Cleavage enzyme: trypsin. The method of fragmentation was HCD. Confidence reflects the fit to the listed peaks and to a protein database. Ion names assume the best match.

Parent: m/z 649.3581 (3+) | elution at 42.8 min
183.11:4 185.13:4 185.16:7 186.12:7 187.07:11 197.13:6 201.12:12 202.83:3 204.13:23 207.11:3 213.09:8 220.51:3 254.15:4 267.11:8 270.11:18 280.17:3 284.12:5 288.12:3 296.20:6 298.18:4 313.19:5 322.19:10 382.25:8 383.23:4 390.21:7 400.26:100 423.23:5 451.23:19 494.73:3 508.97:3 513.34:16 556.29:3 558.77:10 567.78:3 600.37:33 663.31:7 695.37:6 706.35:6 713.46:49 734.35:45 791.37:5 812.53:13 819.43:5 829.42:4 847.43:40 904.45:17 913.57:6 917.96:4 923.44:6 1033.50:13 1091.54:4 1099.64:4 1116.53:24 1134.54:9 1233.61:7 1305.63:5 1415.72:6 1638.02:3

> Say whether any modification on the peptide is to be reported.
No modifications to list.

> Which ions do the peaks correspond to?
y2 +GK (204.13); y4 +PV (400.26); y5 +I (513.34); y6 +S (600.37); y7 +I (713.46); y8 +V (812.53); y9 +T (913.57); y11 +GE (1099.64); b2 +LA (185.13); b3 +H (322.19); b4 +E (451.23); b6 +PD (663.31); b7 +A (734.35); b8 +I (847.43); b9 +G (904.45); b10 +E (1033.50); b11 +T (1134.54); b11²⁺ (567.78); b12 +V (1233.61); y2-H2O (186.12); y4-H2O (382.25); y4-NH3 (383.23); b8-H2O (829.42); b11-H2O (1116.53); b11-H2O²⁺ (558.77); b14-H2O (1415.72); a4 (423.23); a7 (706.35); a8 (819.43); int(TV-H2O) (183.11); int(DA) (187.07); int(PV) (197.13); int(TV) (201.12); int(PD) (213.09); int(PVG) (254.15); int(HE) (267.11); int(GET-H2O) (270.11); int(SIP-H2O) (280.17); int(PDA) (284.12); int(GET) (288.12); int(SIP) (298.18)

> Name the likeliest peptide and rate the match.
LAHEPDAIGETVISIPVGK, probability 99%

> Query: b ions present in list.
b2, b3, b4, b6, b7, b8, b9, b10, b11 and b12.